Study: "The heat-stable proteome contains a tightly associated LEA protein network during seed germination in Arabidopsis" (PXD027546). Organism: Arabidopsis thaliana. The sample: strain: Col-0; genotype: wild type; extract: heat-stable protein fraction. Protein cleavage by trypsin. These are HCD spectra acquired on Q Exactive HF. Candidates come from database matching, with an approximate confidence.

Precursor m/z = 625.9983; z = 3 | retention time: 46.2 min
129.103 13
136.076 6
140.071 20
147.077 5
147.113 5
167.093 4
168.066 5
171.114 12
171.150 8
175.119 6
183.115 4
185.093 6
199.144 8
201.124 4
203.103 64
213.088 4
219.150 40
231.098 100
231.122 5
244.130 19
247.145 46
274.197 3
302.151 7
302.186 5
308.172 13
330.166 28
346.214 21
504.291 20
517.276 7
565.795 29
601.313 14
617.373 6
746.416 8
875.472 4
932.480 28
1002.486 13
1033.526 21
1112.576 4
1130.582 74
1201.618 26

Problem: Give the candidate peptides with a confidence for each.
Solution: TEVVFVAPTGEEISNRK (secure)

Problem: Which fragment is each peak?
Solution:
129.103	y1-H2O
147.113	y1
171.114	internal VA
171.150	internal VV-CO
183.115	internal IS-H2O
199.144	internal VV
201.124	internal IS
203.103	a2
213.088	b2-H2O
219.150	internal VF-CO
231.098	b2
247.145	internal VF
330.166	b3
346.214	internal VVF
504.291	y4
565.795	y10 2+
601.313	y11 2+
617.373	y5
932.480	y8
1033.526	y9
1130.582	b11
1201.618	y11

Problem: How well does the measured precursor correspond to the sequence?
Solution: The mass error is -0.4 ppm, as the calculated m/z is 625.9985.

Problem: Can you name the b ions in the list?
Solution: b2, b3 and b11.